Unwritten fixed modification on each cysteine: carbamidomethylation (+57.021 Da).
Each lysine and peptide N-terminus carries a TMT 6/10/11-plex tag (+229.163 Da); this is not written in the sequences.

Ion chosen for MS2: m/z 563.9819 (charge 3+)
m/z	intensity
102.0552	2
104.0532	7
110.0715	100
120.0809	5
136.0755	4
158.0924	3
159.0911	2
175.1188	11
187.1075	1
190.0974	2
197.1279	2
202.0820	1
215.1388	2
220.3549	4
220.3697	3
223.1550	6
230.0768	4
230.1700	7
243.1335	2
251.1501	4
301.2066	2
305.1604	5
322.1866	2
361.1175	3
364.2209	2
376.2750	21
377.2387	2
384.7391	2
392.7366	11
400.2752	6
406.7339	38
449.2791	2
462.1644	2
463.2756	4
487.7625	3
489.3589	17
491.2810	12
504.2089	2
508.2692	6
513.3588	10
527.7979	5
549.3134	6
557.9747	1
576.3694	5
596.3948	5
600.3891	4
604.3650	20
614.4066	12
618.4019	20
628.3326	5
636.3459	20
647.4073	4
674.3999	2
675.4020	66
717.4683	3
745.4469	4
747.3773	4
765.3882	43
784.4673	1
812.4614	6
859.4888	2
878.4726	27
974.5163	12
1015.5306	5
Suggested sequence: FNLAHIESGGIFR (very high)
Modified residues: only the fixed ones; Molecular formula: C75[13C]4H121N20[15N]O20; Theoretical neutral mass: 1688.9201 Da; Mass error: +2.2 ppm; Matched intensity: 71%; Backbone bonds with an ion: 11 of 12; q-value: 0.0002; From protein: Adenylate kinase (adk, A0A6P1ZIH6); Observed mass: 1688.924 Da; Order taken from the database: none
Explained peaks:
| m/z | ion |
|---|---|
| 175.12 | y1 |
| 322.19 | y2 |
| 549.31 | y5 |
| 636.35 | y6 |
| 765.39 | y7 |
| 878.47 | y8 |
| 1015.53 | y9 |
| 508.27 | y9++ |
| 377.24 | b1 |
| 491.28 | b2 |
| 604.37 | b3 |
| 675.40 | b4 |
| 812.46 | b5 |
| 406.73 | b5++ |
| 463.28 | b6++ |
| 527.80 | b7++ |
| 628.33 | b10++ |
| 158.09 | y1-NH3 |
| 305.16 | y2-NH3 |
| 747.38 | y7-H2O |
| 576.37 | a3 |
| 647.41 | a4 |
| 784.47 | a5 |
| 557.97 | p-H2O+++ |
| 202.08 | internal-SGG |
| 215.14 | internal-IE-CO |
| 223.16 | internal-HI-CO |
| 243.13 | internal-IE |
| 251.15 | internal-HI |
| 102.06 | imm E |
| 110.07 | imm H |
| 120.08 | imm F |
| 230.17 | cleaved tag |
Probable co-eluting peptide: AVLTMNDVELK (3+), giving y1 376.28, b2 400.28, y2 489.36, b3 513.36, b4 614.41, y3 618.40, y4 717.47, b5 745.45, b6 859.49, b7 974.52

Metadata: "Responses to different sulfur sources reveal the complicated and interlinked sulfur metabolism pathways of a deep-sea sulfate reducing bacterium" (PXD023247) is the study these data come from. Origin (species): Oceanidesulfovibrio marinus. Recorded for this sample: run type: fraction series; strain: CS1; material: cells. Proteins were cut into peptides with trypsin. MS instrument: Q Exactive Plus | fragmentation: HCD.